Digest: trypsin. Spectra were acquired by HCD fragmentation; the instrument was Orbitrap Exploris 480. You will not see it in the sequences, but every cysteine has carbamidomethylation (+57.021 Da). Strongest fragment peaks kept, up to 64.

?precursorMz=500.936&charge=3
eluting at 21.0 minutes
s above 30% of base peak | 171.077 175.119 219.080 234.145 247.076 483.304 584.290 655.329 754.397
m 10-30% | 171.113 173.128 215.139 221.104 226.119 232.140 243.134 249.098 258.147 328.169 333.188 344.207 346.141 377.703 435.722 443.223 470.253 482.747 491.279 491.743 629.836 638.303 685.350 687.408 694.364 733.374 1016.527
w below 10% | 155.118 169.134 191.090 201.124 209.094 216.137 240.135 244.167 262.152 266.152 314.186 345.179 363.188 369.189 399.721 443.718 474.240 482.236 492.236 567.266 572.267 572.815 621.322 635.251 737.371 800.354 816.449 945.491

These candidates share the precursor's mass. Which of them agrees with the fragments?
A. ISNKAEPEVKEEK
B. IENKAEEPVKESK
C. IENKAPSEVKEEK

Option B.

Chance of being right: 99%
Identified fragments:
- 234.145: y2 +SK
- 363.188: y3 +E
- 491.279: y4 +K
- 687.408: y6 +PV
- 344.207: y6 2+
- 816.449: y7 +E
- 945.491: y8 +E
- 1016.527: y9 +A
- 572.815: y10 2+ +K
- 629.836: y11 2+ +N
- 694.364: y12 2+ +E
- 243.134: b2 +IE
- 685.350: b6
- 216.137: y2-H2O
- 345.179: y3-H2O
- 399.721: y7-H2O 2+
- 621.322: y11-NH3 2+
- 215.139: a2
- 443.223: internal-ENKA